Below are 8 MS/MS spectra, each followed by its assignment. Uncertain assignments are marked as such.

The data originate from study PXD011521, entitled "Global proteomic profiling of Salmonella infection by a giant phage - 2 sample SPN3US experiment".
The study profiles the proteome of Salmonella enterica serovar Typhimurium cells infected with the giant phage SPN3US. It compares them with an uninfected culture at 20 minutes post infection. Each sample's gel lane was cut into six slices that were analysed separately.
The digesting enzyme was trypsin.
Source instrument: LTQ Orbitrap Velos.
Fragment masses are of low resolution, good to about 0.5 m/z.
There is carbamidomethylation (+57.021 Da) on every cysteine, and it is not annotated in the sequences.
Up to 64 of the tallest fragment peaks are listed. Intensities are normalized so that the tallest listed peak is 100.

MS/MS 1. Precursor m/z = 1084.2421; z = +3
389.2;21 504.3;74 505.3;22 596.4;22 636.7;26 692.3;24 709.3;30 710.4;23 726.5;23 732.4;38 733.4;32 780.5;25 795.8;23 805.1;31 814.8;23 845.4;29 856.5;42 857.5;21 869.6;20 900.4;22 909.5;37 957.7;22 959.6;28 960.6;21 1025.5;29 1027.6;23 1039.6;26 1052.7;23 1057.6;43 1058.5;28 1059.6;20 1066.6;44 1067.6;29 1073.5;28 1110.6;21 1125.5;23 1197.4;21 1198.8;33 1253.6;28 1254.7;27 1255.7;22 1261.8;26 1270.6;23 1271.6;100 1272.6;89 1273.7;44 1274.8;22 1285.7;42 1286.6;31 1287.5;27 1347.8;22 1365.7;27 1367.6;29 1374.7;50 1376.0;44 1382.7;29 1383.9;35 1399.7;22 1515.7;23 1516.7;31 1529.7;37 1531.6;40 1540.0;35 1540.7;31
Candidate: VLLAQALFSNPEILLLDEPTNNLDIDTIR
Assignment confidence: probable, 90%
PTMs: none; Formula: C146H240N36O47; Precursor mass error: -13.9 ppm
Annotation: 389.2 -> y3 | 504.3 -> y4 | 732.4 -> y6 | 845.4 -> y7 | 959.6 -> y8 | 1073.5 -> y9 | 1271.6 -> y11 | 1515.7 -> y13 | 814.8 -> y14^2+ | 596.4 -> b6 | 709.3 -> b7 | 856.5 -> b8 | 1057.6 -> b10 | 1374.7 -> b25^2+ | 1253.6 -> y11-H2O | 1382.7 -> y12-H2O | 1529.7 -> b28-H2O^2+ | 505.3 -> y4 13C | 857.5 -> b8 13C | 960.6 -> y8 13C | 1058.5 -> b10 13C | 1272.6 -> y11 13C

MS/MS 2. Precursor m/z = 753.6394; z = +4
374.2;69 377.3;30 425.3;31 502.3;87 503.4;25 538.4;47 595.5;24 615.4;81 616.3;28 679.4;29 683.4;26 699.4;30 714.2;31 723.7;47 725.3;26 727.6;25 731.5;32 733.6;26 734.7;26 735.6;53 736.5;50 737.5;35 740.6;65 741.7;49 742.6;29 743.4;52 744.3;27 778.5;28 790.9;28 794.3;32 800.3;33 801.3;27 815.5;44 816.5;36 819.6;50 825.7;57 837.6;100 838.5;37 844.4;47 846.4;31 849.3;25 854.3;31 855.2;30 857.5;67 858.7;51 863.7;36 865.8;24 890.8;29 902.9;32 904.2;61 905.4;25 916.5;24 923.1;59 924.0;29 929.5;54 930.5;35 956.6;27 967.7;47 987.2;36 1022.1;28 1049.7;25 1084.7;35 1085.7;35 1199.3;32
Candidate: LLVVIGPCSIHDLNAAMEYATQLQAQR
Assignment confidence: confident, 99%
PTMs: only the fixed ones; Formula: C131H215N37O40S2; Precursor mass error: -2.8 ppm
Annotation: 374.2 -> y3 | 502.3 -> y4 | 615.4 -> y5 | 743.4 -> y6 | 844.4 -> y7 | 854.3 -> y15^2+ | 825.7 -> y22^3+ | 929.5 -> y25^3+ | 425.3 -> b4 | 538.4 -> b5 | 595.5 -> b6 | 837.6 -> b16^2+ | 902.9 -> b17^2+ | 967.7 -> b18^2+ | 1084.7 -> b20^2+ | 1199.3 -> b22^2+ | 503.4 -> y4 13C | 616.3 -> y5 13C | 744.3 -> y6 13C

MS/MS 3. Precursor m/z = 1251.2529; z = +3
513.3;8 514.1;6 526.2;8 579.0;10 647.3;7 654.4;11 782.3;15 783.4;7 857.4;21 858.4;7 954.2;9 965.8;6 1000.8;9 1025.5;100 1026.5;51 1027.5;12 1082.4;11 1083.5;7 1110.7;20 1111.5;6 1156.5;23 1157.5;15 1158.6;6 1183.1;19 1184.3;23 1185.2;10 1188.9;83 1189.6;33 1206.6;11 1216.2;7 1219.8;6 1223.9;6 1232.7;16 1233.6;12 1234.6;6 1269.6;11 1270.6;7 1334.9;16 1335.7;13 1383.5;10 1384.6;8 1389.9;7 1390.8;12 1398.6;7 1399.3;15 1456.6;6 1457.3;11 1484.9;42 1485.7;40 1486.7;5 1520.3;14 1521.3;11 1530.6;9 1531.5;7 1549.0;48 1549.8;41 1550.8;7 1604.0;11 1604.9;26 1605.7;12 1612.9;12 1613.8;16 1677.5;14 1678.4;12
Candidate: ADPLEQGAGDQGLMFGYATNETDVLM[+15.9949]PAPVTYAHR
Assignment confidence: probable, 90%
PTMs: oxidation on M26; Formula: C163H247N43O55S2; Precursor mass error: +2.0 ppm
Annotation: 647.3 -> y5 | 1457.3 -> y26^2+ | 1613.8 -> y30^2+ | 1189.6 -> y33^3+ | 526.2 -> b5 | 654.4 -> b6 | 782.3 -> b8 | 1082.4 -> b11 | 1383.5 -> b14 | 1530.6 -> b15 | 1604.0 -> b31^2+ | 1390.8 -> y25-H2O^2+ | 1604.9 -> y30-H2O^2+ | 783.4 -> b8 13C | 1384.6 -> b14 13C | 1531.5 -> b15 13C

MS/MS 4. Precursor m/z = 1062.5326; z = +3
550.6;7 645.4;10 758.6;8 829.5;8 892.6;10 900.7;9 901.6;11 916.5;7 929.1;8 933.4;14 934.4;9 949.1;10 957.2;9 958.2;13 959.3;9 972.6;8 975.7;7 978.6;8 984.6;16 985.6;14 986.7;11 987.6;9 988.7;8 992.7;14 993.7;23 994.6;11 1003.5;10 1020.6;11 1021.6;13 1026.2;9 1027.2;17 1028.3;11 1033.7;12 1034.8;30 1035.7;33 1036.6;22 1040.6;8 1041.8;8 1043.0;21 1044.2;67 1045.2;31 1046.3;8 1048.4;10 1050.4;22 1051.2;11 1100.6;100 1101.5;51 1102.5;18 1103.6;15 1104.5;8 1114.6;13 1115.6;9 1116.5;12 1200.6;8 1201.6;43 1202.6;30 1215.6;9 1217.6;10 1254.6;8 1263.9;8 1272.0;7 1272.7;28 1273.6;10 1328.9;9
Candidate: MELNDPTATINALLCACVVITLMFYRR
Assignment confidence: possible, 60%
Annotation: 550.6 -> y8^2+ | 901.6 -> y14^2+ | 958.2 -> y15^2+ | 993.7 -> y16^2+ | 1050.4 -> y17^2+ | 1200.6 -> b11 | 1044.2 -> b19^2+ | 1100.6 -> b20^2+ | 1254.6 -> b12-NH3 | 829.5 -> b15^2+ or y21^3+

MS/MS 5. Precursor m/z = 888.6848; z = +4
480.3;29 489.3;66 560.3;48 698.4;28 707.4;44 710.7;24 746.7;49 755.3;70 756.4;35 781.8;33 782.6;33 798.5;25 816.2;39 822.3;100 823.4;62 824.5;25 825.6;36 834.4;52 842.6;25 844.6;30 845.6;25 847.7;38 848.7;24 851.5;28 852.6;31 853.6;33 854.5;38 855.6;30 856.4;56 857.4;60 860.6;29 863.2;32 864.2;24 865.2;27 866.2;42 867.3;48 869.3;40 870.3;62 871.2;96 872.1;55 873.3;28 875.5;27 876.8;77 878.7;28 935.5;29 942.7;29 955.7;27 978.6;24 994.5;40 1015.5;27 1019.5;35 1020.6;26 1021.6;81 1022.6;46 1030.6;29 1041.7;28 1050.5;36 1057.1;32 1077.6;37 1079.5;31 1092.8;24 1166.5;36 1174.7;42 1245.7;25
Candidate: LVVLGGPAM[+15.9949]NIGLGGGAASSM[+15.9949]ASGQSDADLDFASVQR
Assignment confidence: probable, 90%
PTMs: oxidation on M9 and oxidation on M21; Formula: C148H243N43O54S2; Precursor mass error: +1.9 ppm
Annotation: 489.3 -> y4 | 560.3 -> y5 | 822.3 -> y7 | 935.5 -> y8 | 1050.5 -> y9 | 798.5 -> y15^2+ | 994.5 -> y19^2+ | 854.5 -> b9 | 707.4 -> b8 or y6 | 823.4 -> y7 13C

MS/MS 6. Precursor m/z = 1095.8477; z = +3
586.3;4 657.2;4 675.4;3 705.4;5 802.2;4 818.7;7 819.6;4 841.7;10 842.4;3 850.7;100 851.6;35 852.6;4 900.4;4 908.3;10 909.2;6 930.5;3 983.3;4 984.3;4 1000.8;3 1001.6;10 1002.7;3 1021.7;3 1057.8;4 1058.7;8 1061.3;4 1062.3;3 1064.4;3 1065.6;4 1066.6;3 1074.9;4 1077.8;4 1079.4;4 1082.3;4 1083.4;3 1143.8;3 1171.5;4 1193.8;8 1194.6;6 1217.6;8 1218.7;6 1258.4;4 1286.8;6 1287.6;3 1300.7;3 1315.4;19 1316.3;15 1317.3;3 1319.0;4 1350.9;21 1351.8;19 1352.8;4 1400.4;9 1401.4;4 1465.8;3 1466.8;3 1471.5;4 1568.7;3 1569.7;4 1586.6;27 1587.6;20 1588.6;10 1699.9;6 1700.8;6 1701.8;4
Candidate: GDGEQVAGGETVANWDPHTM[+15.9949]PVITEVSGFIR
Assignment confidence: possible, 45%
Next best: GDGEQVAGGETVANWDPHTM[+15.9949]PVITEVAGYIR - possible, 40%
Annotation for the first candidate: 1217.6 -> y11 | 1465.8 -> y13 | 1699.9 -> y15 | 850.7 -> y15^2+ | 1193.8 -> y21^2+ | 1286.8 -> y23^2+ | 1315.4 -> y24^2+ | 1350.9 -> y25^2+ | 1400.4 -> y26^2+ | 586.3 -> b6 | 657.2 -> b7 | 900.4 -> b10 | 1171.5 -> b13 | 1471.5 -> b15 | 1586.6 -> b16 | 1568.7 -> b16-H2O | 908.3 -> y16^2+ or y8 | 1218.7 -> y11 13C | 1466.8 -> y13 13C | 1587.6 -> b16 13C | 1700.8 -> y15 13C

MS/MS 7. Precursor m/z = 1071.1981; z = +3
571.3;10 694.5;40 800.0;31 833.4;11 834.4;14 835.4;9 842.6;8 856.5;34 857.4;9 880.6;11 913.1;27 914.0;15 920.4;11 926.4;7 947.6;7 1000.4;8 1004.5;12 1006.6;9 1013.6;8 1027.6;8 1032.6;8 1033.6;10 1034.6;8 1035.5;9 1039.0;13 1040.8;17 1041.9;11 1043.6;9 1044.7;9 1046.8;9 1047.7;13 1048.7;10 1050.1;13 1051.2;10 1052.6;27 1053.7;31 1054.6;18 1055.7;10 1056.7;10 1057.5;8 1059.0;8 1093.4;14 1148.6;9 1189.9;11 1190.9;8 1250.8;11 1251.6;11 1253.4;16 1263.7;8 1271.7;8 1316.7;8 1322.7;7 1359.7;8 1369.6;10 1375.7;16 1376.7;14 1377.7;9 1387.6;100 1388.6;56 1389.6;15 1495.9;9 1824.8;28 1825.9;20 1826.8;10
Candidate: VVFLPDYCVSAAEM[+15.9949]LIPAADISEQISTAGK
Assignment confidence: probable, 90%
PTMs: oxidation on M14; Formula: C142H227N33O47S2; Precursor mass error: -3.2 ppm
Annotation: 833.4 -> y8 | 920.4 -> y9 | 1033.6 -> y10 | 1148.6 -> y11 | 1387.6 -> y14 | 694.5 -> y14^2+ | 834.4 -> b7 | 1093.4 -> b9 | 1251.6 -> b11 | 1322.7 -> b12 | 800.0 -> b14^2+ | 856.5 -> b15^2+ | 1824.8 -> b16 | 913.1 -> b16^2+ | 1032.6 -> b19^2+ | 1369.6 -> y14-H2O | 1495.9 -> b28-H2O^2+ | 1189.9 -> b22^2+ or y23^2+ | 835.4 -> b7 13C | 1034.6 -> y10 13C | 1388.6 -> y14 13C | 1825.9 -> b16 13C

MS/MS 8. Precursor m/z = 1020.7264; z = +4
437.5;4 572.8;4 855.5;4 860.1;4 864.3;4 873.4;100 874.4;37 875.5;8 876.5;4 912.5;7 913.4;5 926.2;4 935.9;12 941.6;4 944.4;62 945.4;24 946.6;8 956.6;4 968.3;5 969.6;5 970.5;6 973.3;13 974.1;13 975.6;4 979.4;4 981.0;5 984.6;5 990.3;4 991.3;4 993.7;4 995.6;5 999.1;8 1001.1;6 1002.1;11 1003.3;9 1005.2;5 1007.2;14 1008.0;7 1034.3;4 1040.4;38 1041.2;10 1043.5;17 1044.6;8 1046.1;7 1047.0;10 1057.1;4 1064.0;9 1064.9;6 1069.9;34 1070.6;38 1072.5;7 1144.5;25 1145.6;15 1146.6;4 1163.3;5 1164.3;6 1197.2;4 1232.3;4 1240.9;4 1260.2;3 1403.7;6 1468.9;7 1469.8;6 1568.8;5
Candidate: DKNDNCIIVCSIENFDAM[+15.9949]GIHTGDSITVAPAQTLTDK
Assignment confidence: probable, 90%
PTMs: oxidation on M18; Formula: C170H275N47O63S3; Precursor mass error: -3.8 ppm
Annotation: 873.4 -> y8 | 944.4 -> y9 | 1043.5 -> y10 | 1144.5 -> y11 | 572.8 -> y11^2+ | 1260.2 -> y24^2+ | 973.3 -> b8 | 1072.5 -> b9 | 1568.8 -> b28^2+ | 1064.0 -> b29-H2O^3+ or y21-NH3^2+ | 874.4 -> y8 13C | 945.4 -> y9 13C | 1044.6 -> y10 13C | 1145.6 -> y11 13C